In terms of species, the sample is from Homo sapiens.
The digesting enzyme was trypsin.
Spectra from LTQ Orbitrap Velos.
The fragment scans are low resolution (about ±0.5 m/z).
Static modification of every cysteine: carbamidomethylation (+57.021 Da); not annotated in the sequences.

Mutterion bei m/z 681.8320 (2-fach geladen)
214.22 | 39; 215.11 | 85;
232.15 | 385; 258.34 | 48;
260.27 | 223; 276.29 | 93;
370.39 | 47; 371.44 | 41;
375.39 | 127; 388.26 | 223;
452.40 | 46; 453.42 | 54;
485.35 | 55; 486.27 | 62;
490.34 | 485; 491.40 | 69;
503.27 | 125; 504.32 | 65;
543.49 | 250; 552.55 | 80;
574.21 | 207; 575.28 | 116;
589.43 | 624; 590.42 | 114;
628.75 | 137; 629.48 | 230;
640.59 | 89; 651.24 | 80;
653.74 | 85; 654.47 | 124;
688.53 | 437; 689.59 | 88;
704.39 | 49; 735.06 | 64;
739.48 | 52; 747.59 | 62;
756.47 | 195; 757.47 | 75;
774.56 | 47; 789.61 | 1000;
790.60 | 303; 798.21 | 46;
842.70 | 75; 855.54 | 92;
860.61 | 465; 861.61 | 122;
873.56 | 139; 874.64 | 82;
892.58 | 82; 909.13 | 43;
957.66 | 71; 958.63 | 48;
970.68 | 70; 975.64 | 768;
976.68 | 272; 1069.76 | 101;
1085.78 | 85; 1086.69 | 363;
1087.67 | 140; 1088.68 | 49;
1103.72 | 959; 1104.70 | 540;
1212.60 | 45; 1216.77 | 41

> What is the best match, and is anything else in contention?
CVQDATVVDVEK, 99%

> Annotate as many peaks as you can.
- y2, 276.29
- y3, 375.39
- y4, 490.34
- y5, 589.43
- y6, 688.53
- y7, 789.61
- y8, 860.61
- y9, 975.64
- y10, 1103.72
- y10 2+, 552.55
- b2, 260.27
- b3, 388.26
- b4, 503.27
- b7, 774.56
- b8, 873.56
- b10, 1087.67
- b11, 1216.77
- y2-H2O, 258.34
- y8-H2O, 842.70
- y9-H2O, 957.66
- y10-NH3, 1086.69
- y10-H2O 2+, 543.49
- b3-H2O, 370.39
- b4-H2O, 485.35
- b4-NH3, 486.27
- b7-H2O, 756.47
- b8-H2O, 855.54
- b9-H2O, 970.68
- a2, 232.15
- y4 isotope, 491.40
- y5 isotope, 590.42
- y6 isotope, 689.59
- y7 isotope, 790.60
- y8 isotope, 861.61
- b8 isotope, 874.64
- y9 isotope, 976.68
- b10 isotope, 1088.68
- y10 isotope, 1104.70

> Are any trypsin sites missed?
There are none.

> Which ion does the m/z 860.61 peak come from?
That's y8 at m/z 860.61, in other words the last 8 residues (ATVVDVEK), charge 1+.